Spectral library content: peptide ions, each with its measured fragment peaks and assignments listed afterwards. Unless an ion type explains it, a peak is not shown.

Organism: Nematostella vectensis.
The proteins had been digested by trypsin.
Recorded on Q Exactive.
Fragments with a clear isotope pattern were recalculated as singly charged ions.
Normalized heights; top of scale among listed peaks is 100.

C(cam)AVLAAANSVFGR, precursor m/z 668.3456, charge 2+
120.081, 23 "immonium F"
133.043, 13 "a1"
175.119, 11 "y1"
185.164, 4 "int VL-CO"
204.080, 37 "a2"
213.159, 4 "int VL"
232.075, 64 "b2"
232.140, 8 "y2"
303.147, 12 "a3"
331.143, 100 "b3"
379.208, 8 "y3"
444.228, 6 "b4"
461.246, 20 "y4-NH3"
565.310, 5 "y5"
679.352, 16 "y6"
750.390, 32 "y7"
821.425, 65 "y8"
892.462, 80 "y9"
1005.547, 64 "y10"
1104.615, 24 "y11"
Certainty: 99%

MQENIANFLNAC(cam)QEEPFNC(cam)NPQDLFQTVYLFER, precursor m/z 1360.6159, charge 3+
304.160, 18 "y2"
341.146, 10 "int PQD"
357.174, 3 "int ENI"
359.171, 5 "int PFN"
389.149, 3 "b3"
451.229, 52 "y3"
454.228, 5 "int PQDL"
503.190, 5 "b4"
564.314, 44 "y4"
601.299, 3 "int PQDLF"
616.278, 15 "b5"
633.245, 10 "int PFNC(cam)N"
727.378, 100 "y5"
783.336, 6 "b7-H2O"
784.328, 3 "b7-NH3"
801.361, 4 "b7"
826.443, 25 "y6"
828.431, 25 "y13++"
927.491, 44 "y7"
931.405, 4 "b8-NH3"
948.423, 5 "b8"
1044.484, 3 "b9-NH3"
1055.551, 53 "y8"
1061.503, 4 "b9"
1202.621, 72 "y9"
1229.556, 3 "b11-NH3"
1246.578, 8 "b11"
1315.702, 13 "y10"
1316.717, 16 "y10 isotope"
1430.733, 40 "y11"
1558.782, 3 "y12"
1637.832, 4 "y13-H2O"
1638.830, 8 "y13-NH3"
1655.843, 95 "y13"
1769.868, 18 "y14"
2288.077, 52 "y18"
Certainty: 99%

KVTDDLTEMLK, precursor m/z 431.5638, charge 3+
102.055, 7 "immonium E"
104.053, 9 "immonium M"
129.102, 100 "y1-H2O"
130.086, 23 "y1-NH3"
147.113, 36 "y1"
173.128, 3 "int VT-CO"
201.123, 7 "int VT"
203.103, 4 "int TE-CO"
211.144, 2 "b2-NH3"
213.087, 3 "int TE-H2O"
215.140, 2 "int LT"
217.136, 8 "int ML-CO"
228.171, 3 "b2"
231.097, 34 "int TE"
233.094, 3 "int EM-CO"
242.186, 3 "y2-H2O"
245.133, 2 "int ML"
260.197, 22 "y2"
261.090, 9 "int EM"
311.167, 7 "y5++"
329.218, 4 "b3"
332.108, 11 "int TDD"
362.137, 27 "int TEM"
391.236, 26 "y3"
425.560, 3 "prec-H2O+++"
426.232, 2 "b4-H2O"
442.721, 3 "b8-H2O++"
444.243, 13 "b4"
445.193, 3 "int TDDL"
502.267, 10 "y4-H2O"
520.281, 35 "y4"
531.276, 7 "a5"
541.260, 13 "b5-H2O"
559.272, 76 "b5"
621.328, 68 "y5"
672.355, 13 "b6"
716.399, 2 "y6-H2O"
734.408, 2 "y6"
946.452, 3 "y8-H2O"
Certainty: 99%

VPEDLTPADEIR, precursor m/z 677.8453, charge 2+
102.055, 10 "immonium E"
158.092, 7 "y1-NH3"
169.134, 6 "a2"
175.119, 21 "y1"
197.128, 7 "b2"
288.203, 100 "y2"
669.330, 8 "prec-NH3++"
700.359, 43 "y6"
801.410, 17 "y7"
1029.520, 12 "y9"
1158.568, 10 "y10"
1255.619, 29 "y11"
Certainty: 99%